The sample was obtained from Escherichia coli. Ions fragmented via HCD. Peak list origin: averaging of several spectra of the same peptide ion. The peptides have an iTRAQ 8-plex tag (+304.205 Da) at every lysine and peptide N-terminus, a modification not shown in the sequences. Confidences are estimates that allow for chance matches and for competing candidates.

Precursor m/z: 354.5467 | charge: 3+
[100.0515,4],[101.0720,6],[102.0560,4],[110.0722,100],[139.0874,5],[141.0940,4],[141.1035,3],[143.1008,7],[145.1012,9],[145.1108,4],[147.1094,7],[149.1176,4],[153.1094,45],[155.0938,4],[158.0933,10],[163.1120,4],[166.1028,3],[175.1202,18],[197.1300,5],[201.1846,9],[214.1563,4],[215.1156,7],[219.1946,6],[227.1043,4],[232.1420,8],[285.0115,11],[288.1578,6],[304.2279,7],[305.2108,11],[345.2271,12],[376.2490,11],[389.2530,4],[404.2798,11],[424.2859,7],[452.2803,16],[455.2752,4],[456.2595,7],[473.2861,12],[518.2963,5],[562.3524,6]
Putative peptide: AAPEITR 90%
Mods: only the fixed ones
Order not fixed by the main ion series: A2-P3, I5-T6
Peak annotations: 175.1202 y1 +R, 389.2530 y3 +IT, 518.2963 y4 +E, 376.2490 b1 +A, 158.0933 y1-NH3, 102.0560 imm E, 305.2108 cleaved tag